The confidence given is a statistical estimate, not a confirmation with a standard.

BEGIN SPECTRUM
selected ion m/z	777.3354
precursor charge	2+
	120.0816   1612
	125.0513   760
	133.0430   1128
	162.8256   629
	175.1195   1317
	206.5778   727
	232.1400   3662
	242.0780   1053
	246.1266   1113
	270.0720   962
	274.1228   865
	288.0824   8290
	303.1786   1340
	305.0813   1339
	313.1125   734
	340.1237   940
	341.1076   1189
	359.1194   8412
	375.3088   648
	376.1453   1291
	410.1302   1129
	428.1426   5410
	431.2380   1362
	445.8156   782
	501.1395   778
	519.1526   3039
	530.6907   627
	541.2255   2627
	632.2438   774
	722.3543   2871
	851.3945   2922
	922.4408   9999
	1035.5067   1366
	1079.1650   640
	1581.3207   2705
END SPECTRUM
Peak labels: 133.0430 imm C(cam) | 175.1195 y1 | 232.1400 y2 | 246.1266 int C[Carbamidomethyl]I-28 | 270.0720 b3-18 | 274.1228 int C[Carbamidomethyl]I | 288.0824 b3 | 303.1786 y3 | 341.1076 b4-18 | 359.1194 b4 | 431.2380 y4 | 501.1395 b5-18 | 519.1526 b5 | 632.2438 b6 | 722.3543 y6 | 851.3945 y7 | 922.4408 y8 | 1035.5067 y9
Leading candidate: [Formyl]-SGDAC[Carbamidomethyl]IAEYQQAGR
ID confidence: likely, 80%
Close rivals: S[Formyl]GDAC[Carbamidomethyl]IAEYQQAGR [long shot, 10%]
Same sequence; the site is what is uncertain.
Organism: Escherichia coli

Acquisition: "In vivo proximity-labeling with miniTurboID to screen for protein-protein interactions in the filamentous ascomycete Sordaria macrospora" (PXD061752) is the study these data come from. Source organism: Sordaria macrospora. Proximity labeling (BioID) with a smaller miniTurboID biotin ligase was tested in the filamentous fungus Sordaria macrospora, using the STRIPAK interactor SCI1 as bait. Strains expressing SCI1-TurboID, SCI1-miniTurboID (complementing a sci1 deletion) or free TurboID (control) were grown in three biological replicates, and biotinylated proteins were enriched and identified by label-free LC-MS. Sample conditions: material: mycelium, biotin affinity-enriched proteins; medium: Biomalt maize medium. The digestion used trypsin. MS/MS acquired on Q Exactive HF. Multiply charged fragments may be listed at their singly charged m/z, since the data were charge-deconvoluted.